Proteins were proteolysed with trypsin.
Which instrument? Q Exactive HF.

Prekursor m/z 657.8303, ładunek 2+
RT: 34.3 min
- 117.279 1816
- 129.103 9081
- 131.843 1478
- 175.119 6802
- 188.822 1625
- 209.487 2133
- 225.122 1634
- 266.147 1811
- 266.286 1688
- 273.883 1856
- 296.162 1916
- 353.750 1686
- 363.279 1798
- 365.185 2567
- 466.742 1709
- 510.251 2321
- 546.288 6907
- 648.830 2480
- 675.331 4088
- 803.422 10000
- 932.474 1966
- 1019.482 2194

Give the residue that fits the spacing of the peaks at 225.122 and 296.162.
The step is 71.040; alanine (A) has residue mass 71.037 and matches it.

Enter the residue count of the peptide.
Number of residues: 11.

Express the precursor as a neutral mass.
The expression (m/z − 1.00728) × 2 evaluates to 1313.646 Da.

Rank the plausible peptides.
(-17.03)-QIASEKEEIER
Certainty: 99%

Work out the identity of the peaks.
175.12: y1+ | 225.12: b2+ | 296.16: b3+ | 365.19: b4-H2O+ | 466.74: y7++ | 510.25: y8++ | 546.29: y4+ | 648.83: prec-H2O++ | 675.33: y5+ | 803.42: y6+ | 932.47: y7+ | 1019.48: y8+